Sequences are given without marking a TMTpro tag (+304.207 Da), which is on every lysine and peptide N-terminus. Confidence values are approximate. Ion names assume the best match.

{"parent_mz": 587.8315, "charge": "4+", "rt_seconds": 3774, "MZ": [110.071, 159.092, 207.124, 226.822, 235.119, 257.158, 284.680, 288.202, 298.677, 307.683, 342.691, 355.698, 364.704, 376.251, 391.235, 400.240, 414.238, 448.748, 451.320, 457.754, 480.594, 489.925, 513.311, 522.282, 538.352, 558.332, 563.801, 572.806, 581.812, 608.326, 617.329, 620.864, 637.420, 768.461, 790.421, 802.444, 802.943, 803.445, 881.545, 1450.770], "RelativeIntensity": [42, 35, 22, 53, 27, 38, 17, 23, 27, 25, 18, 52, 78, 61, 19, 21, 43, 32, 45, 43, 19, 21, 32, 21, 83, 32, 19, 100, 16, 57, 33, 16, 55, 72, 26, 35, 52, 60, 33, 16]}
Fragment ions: 451.320 [y1 +K]; 538.352 [y2 +S]; 637.420 [y3 +V]; 768.461 [y4 +M]; 881.545 [y5 +L]; 558.332 [y7++ +PH]; 376.251 [b1 +A]; 513.311 [b2 +H]; 257.158 [b2++]; 307.683 [b3++ +T]; 364.704 [b4++ +N]; 414.238 [b5++ +V]; 457.754 [b6++ +S]; 581.812 [b8++ +FT]; 617.329 [b9++ +A]; 489.925 [b11+++ +PH]; 802.444 [y12-NH3++]; 298.677 [b3-H2O++]; 355.698 [b4-H2O++]; 448.748 [b6-H2O++]; 522.282 [b7-H2O++]; 572.806 [b8-H2O++]; 608.326 [b9-H2O++]; 207.124 [internal PH-CO]; 235.119 [internal PH]; 110.071 [imm. H]; 802.943 [y12-NH3++ M+1]; 803.445 [y12-NH3++ M+2]
Best candidate: AHTNVSFTAPHLMVSK 99%
Molecular formula: C93[13C]14H172N24[15N]4O28S; Mass error: +0.1 ppm; Explained intensity: 81%; From protein: Putative exported protein (Bd3088, Q6MIR2); Position in protein: 28-43; Taxon: Bdellovibrio bacteriovorus; Neutral mass: 2347.297 Da; Residues whose order the peaks leave open: F7-T8, P10-H11

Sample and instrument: The origin of the sample is Bdellovibrio bacteriovorus HD100. Sample conditions: strain: HD100 and K-12 MG1655; material: cell pellet; genotype: wild type; medium: Ca/HEPES buffer. The proteins had been digested by trypsin. MS instrument: Orbitrap Fusion Lumos.